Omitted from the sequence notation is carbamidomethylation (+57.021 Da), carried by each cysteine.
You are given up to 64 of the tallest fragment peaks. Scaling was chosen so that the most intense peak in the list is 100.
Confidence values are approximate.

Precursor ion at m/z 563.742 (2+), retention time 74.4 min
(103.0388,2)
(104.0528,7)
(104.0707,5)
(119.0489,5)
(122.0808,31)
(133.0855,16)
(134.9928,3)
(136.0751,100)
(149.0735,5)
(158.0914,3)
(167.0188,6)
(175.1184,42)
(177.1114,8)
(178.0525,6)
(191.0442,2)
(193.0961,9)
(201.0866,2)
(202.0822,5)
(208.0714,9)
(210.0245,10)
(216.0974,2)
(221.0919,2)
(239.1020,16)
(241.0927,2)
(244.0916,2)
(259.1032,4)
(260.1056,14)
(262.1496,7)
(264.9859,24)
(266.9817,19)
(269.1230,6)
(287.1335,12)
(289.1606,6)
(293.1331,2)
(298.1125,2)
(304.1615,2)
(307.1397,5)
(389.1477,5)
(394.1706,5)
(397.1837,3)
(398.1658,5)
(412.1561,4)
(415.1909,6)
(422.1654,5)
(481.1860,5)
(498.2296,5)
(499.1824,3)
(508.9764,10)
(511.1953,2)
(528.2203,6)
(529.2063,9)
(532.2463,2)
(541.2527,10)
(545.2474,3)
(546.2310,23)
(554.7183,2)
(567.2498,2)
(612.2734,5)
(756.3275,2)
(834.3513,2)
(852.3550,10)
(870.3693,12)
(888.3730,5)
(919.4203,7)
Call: GGSGGGGSISGGGYG - tentative
Explained peaks: 239.1020 is y2 | 202.0822 is b3 | 259.1032 is b4 | 888.3730 is b13 | 221.0919 is y2-18 | 241.0927 is b4-18 | 298.1125 is b5-18 | 412.1561 is b7-18 | 499.1824 is b8-18 | 612.2734 is b9-18 | 756.3275 is b11-18 | 870.3693 is b13-18 | 136.0751 is imm(Y)

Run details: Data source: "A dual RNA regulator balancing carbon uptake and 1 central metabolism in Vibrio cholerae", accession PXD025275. The sample was prepared from Vibrio cholerae O1 biovar El Tor str. N16961. Sample details: material: cell lysate immunoprecipitate; genotype: wild type with empty vector control; treatment: anti-FLAG pull-down; medium: LB; time: mid-log phase. enzyme=trypsin. Which instrument and fragmentation? Q Exactive Plus and HCD.